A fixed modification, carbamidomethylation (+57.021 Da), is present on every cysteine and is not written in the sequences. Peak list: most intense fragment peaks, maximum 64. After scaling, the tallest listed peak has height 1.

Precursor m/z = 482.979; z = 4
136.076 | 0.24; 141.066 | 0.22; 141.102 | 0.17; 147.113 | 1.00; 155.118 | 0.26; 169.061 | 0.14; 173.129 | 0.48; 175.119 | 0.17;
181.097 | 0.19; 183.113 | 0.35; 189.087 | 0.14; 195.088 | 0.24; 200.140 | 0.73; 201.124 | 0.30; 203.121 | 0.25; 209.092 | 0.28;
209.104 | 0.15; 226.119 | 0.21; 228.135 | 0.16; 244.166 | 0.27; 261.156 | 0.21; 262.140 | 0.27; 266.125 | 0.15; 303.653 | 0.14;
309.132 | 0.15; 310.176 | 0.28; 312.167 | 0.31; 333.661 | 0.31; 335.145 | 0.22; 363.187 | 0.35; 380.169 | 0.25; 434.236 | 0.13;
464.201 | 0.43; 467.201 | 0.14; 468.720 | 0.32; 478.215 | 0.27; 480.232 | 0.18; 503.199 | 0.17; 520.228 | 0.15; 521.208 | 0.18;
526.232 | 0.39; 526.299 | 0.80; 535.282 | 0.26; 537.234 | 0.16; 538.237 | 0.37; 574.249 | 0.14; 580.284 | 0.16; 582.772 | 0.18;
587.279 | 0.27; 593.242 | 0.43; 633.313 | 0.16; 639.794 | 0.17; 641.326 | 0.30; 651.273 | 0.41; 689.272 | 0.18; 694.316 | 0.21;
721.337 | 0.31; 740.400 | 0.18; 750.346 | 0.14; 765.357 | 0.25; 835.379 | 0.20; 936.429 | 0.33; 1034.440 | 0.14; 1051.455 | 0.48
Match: ANGHASINIDTNKDDTDK
Probability: 0.99
Elemental formula: C77H125N25O33 | Calculated monoisotopic mass: 1927.8872 Da | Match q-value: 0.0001 | From protein: Solute carrier organic anion transporter family member (LOC115595510, A0A671Y4N4) | Measured neutral mass: 1927.887 Da | Stretches of unproven order: A1-H4, A5-S6
Assigned peaks:
- y1 +K, 147.113
- y2 +D, 262.140
- y3 +T, 363.187
- y4 +D, 478.215
- y5 +D, 593.242
- y6 +K, 721.337
- y7 +N, 835.379
- y8 +T, 936.429
- y8^2, 468.720
- y9 +D, 1051.455
- y9^2, 526.232
- y10^2 +I, 582.772
- y11^2 +N, 639.794
- b4, 380.169
- b6 +AS, 538.237
- b8 +IN, 765.357
- b2-NH3, 169.061
- b6-H2O, 520.228
- b6-NH3, 521.208
- b7-H2O, 633.313
- GHA internal, 266.125
- NGH internal, 309.132

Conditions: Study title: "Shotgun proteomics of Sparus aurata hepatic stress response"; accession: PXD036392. Biological source: Sparus aurata. Sample conditions: material: liver; trial: overcrowding; time: 54 days. Enzyme: trypsin. Mass spectrometer used: Q Exactive.